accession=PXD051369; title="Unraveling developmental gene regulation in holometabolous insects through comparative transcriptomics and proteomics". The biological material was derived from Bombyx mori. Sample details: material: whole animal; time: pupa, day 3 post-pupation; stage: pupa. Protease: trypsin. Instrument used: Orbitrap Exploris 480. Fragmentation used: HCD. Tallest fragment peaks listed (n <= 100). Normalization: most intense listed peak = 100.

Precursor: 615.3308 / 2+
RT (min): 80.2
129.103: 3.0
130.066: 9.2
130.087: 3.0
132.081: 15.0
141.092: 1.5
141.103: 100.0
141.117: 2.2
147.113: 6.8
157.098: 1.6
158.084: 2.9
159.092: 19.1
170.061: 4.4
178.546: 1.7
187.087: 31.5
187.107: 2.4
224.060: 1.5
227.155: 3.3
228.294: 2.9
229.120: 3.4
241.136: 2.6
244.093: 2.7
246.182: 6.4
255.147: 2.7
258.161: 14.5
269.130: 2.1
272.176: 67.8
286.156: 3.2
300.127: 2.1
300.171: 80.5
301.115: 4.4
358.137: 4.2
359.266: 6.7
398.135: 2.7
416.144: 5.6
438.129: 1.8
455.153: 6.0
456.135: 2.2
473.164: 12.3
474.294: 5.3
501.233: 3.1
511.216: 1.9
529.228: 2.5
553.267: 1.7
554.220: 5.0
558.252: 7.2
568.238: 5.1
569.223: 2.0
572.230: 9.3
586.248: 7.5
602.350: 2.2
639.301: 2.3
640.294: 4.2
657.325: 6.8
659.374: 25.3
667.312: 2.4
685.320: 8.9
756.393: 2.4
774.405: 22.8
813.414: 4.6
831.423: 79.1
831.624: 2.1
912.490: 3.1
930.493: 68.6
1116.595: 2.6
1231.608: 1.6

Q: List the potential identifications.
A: LWVGN[Deamidated]GQDIVK, very high, 99%

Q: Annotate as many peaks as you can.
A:
y1-H2O: 129.103
y1-NH3: 130.087
y1: 147.113
VG internal: 157.098
imm(W): 159.092
DI internal: 229.120
QD internal: 244.093
y2: 246.182
WV-CO internal: 258.161
a2: 272.176
WV internal: 286.156
b2: 300.171
N[Deamidated]GQ internal: 301.115
GN[Deamidated]GQ internal: 358.137
y3: 359.266
N[Deamidated]GQD internal: 416.144
y4: 474.294
y5: 602.350
y6: 659.374
y7-H2O: 756.393
y7: 774.405
y8-H2O: 813.414
y8: 831.423
y9: 930.493

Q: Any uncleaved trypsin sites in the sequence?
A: Zero missed sites.

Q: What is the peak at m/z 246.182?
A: It is y2 at m/z 246.182: the last 2 residues (VK), charge 1+.

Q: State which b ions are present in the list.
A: b2.